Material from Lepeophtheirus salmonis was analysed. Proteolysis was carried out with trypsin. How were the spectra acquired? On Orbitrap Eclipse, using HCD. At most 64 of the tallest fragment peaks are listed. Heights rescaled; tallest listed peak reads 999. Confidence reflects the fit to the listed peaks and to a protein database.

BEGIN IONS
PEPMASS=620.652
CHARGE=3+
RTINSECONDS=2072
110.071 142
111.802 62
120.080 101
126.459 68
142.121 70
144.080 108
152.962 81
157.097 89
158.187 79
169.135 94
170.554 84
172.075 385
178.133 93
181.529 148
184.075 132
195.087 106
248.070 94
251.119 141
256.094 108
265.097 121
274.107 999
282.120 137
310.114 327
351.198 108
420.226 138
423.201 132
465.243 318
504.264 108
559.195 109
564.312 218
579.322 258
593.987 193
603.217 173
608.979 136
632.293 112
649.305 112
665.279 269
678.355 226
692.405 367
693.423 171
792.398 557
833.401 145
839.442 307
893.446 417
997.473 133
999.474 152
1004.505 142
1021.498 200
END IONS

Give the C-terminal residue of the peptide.
Lysine [K].

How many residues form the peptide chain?
It contains 16 residues.

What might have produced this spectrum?
LTNHILM[+15.9949]QTNNVNGFK, probability 0.99

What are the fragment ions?
y3 = 351.198 | y4 = 465.243 | y5 = 564.312 | y6 = 678.355 | y7 = 792.398 | y8 = 893.446 | y9 = 1021.498 | b5 = 579.322 | b6 = 692.405 | b7 = 839.442 | b7^2 = 420.226 | imm H = 110.071 | imm F = 120.080

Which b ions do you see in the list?
b5, b6 and b7.

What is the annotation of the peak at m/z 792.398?
m/z: 792.398 | Ion: y7 | Description: the last 7 residues (NNVNGFK), charge 1+